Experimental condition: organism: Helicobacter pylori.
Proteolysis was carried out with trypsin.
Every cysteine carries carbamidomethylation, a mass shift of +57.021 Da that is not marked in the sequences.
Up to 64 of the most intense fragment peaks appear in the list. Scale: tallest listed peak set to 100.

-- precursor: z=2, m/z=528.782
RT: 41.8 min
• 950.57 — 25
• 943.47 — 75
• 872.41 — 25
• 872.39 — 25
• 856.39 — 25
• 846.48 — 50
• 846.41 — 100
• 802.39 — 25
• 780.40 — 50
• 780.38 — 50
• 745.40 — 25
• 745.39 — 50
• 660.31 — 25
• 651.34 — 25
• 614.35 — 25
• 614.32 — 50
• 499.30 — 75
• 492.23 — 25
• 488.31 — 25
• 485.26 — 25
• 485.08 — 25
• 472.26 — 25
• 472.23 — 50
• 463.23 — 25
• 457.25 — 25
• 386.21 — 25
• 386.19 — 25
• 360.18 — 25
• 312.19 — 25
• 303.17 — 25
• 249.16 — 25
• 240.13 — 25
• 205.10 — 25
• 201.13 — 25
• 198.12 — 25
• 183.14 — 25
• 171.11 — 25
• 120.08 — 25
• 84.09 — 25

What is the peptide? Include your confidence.
1) LPTMDIGGPR [secure, 99%]

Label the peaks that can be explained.
b3	312.19
y4	386.21
y9-H2O²⁺	463.23
y9²⁺	472.23
y5	499.30
y6	614.32
y8	846.41
y9	943.47

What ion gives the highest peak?
Ion y8 is the peak at m/z 846.41: the last 8 residues (TMDIGGPR), charge 1+.